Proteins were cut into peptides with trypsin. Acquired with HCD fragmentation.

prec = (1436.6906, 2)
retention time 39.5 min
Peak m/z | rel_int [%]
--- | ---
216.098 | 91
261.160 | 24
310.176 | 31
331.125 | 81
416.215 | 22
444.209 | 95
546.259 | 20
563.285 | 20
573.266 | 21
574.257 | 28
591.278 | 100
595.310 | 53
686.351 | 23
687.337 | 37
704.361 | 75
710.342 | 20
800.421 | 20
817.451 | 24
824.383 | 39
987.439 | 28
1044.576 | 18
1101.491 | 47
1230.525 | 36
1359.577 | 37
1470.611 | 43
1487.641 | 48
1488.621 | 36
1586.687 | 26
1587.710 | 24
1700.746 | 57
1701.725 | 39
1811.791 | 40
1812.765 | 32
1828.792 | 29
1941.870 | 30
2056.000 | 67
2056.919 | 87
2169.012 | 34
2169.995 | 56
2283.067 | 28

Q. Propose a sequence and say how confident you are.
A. NTDIFIINLQNVQEENYNDGDIYK - 0.99

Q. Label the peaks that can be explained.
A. 591.278 is b5 | 444.209 is b4 | 216.098 is b2 | 331.125 is b3 | 704.361 is b6 | 1700.746 is y14 | 595.310 is y5 | 1487.641 is y12 | 1101.491 is y9 | 1470.611 is y12-NH3 | 1811.791 is y15-NH3 | 824.383 is y7 | 1359.577 is y11 | 687.337 is b6-NH3 | 1230.525 is y10 | 2169.012 is y18 | 310.176 is y2 | 1941.870 is y16 | 1828.792 is y15 | 987.439 is y8 | 574.257 is b5-NH3 | 1586.687 is y13 | 261.160 is int(IF) | 817.451 is b7 | 686.351 is b6-H2O | 416.215 is a4 | 573.266 is b5-H2O | 710.342 is y6 | 800.421 is b7-NH3 | 563.285 is a5 | 1044.576 is b9

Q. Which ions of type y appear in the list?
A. y2, y5, y6, y7, y8, y9, y10, y11, y12, y13, y14, y15, y16 and y18.

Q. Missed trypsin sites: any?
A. It has none.

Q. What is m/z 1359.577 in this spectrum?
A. m/z 1359.577 represents y11, namely the last 11 residues (EENYNDGDIYK), charge 1+.

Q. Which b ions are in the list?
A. b2, b3, b4, b5, b6, b7 and b9.